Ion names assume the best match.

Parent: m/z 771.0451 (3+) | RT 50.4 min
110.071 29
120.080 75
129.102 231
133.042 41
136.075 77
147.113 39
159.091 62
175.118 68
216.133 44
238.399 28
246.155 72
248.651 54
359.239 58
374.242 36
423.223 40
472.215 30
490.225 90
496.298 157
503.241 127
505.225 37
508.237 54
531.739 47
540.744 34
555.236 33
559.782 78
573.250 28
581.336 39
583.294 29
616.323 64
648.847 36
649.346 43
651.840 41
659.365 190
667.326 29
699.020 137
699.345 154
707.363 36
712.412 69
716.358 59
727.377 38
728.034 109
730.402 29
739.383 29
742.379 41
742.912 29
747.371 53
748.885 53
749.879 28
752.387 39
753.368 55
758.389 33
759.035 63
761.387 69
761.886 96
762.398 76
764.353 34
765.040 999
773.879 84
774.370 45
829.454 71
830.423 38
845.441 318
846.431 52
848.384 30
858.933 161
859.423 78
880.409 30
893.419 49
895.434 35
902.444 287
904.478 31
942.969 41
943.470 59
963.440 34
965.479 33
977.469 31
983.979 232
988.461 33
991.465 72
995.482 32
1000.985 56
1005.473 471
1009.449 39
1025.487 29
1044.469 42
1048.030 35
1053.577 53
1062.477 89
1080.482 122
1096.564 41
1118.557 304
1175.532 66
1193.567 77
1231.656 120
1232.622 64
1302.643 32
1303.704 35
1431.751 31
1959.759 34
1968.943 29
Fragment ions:
m/z 110.071: imm. H
m/z 133.042: imm. C(cam)
m/z 136.075: imm. Y
m/z 159.091: imm. W
m/z 175.118: y1
m/z 216.133: SK internal
m/z 246.155: y2
m/z 248.651: y4^2+
m/z 359.239: y3
m/z 423.223: y6^2+
m/z 490.225: b4-H2O
m/z 496.298: y4
m/z 503.241: y7^2+
m/z 505.225: b9^2+
m/z 508.237: b4
m/z 531.739: b10-H2O^2+
m/z 540.744: b10^2+
m/z 559.782: y8^2+
m/z 616.323: y9^2+
m/z 651.840: y10^2+
m/z 659.365: y5
m/z 699.020: y17^3+
m/z 707.363: y11-H2O^2+
m/z 716.358: y11^2+
m/z 728.034: y18^3+
m/z 747.371: b7-H2O
m/z 765.040: precursor-H2O^3+
m/z 773.879: y12^2+
m/z 830.423: y13^2+
m/z 845.441: y6
m/z 858.933: y14^2+
m/z 880.409: b8
m/z 902.444: y15^2+
m/z 983.979: y16^2+
m/z 988.461: y7-NH3
m/z 1005.473: y7
m/z 1009.449: b9
m/z 1048.030: y17^2+
m/z 1062.477: b10-H2O
m/z 1080.482: b10
m/z 1118.557: y8
m/z 1193.567: b11
m/z 1231.656: y9
ID: ESKYSGIDEALLC(cam)WYHIAR
Estimated confidence: high
Alternative assignments: none
Explained intensity: 65%
Residues the ladder does not order: none

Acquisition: Conditions of this sample: run type: standard. Fragmentation mode: HCD. These are synthetic peptides, not a digest.